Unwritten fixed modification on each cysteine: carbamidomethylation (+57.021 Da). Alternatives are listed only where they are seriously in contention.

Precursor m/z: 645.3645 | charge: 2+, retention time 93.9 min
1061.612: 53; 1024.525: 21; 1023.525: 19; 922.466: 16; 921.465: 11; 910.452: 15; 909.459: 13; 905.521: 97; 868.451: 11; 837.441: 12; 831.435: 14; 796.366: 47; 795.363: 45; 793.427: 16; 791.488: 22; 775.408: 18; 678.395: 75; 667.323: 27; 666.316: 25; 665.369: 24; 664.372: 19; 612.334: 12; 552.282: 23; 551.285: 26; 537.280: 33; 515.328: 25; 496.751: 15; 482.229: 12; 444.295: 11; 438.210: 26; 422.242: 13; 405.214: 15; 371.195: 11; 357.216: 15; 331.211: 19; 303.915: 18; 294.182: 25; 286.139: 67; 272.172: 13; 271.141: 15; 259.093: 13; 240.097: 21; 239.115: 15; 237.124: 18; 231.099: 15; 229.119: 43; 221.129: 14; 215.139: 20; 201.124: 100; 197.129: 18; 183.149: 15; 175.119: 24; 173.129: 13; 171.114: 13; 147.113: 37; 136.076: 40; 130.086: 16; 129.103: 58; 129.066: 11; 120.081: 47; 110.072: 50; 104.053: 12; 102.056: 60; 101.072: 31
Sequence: DIGVNIYAIGVR 0.99
Mods: none
Theoretical neutral mass: 1288.7139 Da
Error: +0.4 ppm
Explained intensity: 38%
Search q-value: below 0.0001
Source protein: Collagen alpha-4(VI) chain (Col6a4, A2AX52)
Precursor neutral mass: 1288.714 Da
Peaks accounted for: [(175.12, "y1"), (331.21, "y3"), (444.30, "y4"), (515.33, "y5"), (678.40, "y6"), (791.49, "y7"), (905.52, "y8"), (1061.61, "y10"), (229.12, "b2"), (286.14, "b3"), (612.33, "b6"), (775.41, "b7"), (482.23, "b5-NH3"), (201.12, "a2"), (271.14, "int. GVN"), (405.21, "int. YAIG"), (136.08, "Imm-Y")]
Probably mixed in: HTQAVEELTEQLEQFK (3+), giving y1 147.11, b2 239.12, y2 294.18, y3 422.24, b4 438.21, b5 537.28, y4 551.29, y5 664.37, b7 795.36, y7 921.47

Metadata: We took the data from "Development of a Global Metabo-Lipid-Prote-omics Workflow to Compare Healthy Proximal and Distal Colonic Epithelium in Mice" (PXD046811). Sample species: Mus musculus. Experimental condition: genotype: wild type; health: healthy. The enzyme used for digestion was trypsin. Which instrument and fragmentation? Q Exactive HF-X and HCD.